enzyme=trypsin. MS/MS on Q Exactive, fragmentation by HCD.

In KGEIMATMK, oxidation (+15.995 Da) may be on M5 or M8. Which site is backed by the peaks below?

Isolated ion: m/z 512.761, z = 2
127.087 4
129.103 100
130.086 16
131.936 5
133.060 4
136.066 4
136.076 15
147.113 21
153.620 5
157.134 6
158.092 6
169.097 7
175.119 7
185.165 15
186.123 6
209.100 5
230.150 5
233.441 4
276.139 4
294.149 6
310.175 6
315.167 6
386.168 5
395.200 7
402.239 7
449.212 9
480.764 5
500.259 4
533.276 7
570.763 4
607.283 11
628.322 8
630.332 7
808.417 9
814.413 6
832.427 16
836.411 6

Answer: M8 (KGEIMATM(ox)K). The ions y2 at 294.149, y3 at 395.200 and b6 at 630.332 fit M8 and not M5.

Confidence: 99%
Marked peaks:
  147.113 y1
  294.149 y2
  395.200 y3
  186.123 b2
  315.167 b3
  630.332 b6
  129.103 y1-18
  130.086 y1-17
  230.150 y2-64
  276.139 y2-18
  402.239 y4-64
  449.212 y4-17
  533.276 y5-64
  832.427 y8-64
  169.097 b2-17
  814.413 b8-64
  480.764 prec-64^2